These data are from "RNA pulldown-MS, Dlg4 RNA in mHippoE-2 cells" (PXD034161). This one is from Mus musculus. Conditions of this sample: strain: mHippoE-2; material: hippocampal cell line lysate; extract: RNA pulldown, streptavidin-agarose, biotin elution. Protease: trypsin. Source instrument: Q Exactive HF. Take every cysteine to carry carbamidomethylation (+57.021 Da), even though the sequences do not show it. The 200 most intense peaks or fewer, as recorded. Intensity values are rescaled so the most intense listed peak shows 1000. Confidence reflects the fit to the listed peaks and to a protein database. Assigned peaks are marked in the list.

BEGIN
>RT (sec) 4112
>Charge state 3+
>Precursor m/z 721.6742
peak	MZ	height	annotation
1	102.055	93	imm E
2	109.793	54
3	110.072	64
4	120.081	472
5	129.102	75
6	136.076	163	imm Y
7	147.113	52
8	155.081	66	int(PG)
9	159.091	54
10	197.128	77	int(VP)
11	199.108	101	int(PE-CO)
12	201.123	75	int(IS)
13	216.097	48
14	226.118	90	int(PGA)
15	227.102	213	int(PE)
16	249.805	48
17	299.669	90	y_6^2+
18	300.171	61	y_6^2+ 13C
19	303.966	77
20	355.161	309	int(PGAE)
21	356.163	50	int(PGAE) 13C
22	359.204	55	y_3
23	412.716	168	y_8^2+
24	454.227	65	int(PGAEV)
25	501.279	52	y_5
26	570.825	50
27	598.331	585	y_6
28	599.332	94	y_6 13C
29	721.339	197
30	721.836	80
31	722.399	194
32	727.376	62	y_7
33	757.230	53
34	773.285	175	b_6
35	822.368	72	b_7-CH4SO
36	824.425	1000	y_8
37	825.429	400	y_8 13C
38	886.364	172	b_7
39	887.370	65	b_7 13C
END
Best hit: DM(ox)ISM(ox)YLPGAEVPEPAAPSR, probability 90%
Calculated monoisotopic mass: 2162.0024 Da
Backbone bonds with an ion: 7 of 19
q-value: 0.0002
Source protein: Transcription factor SOX-2 (Sox2, P48432)
Position in protein: 274-293
Protein's organism: Mus musculus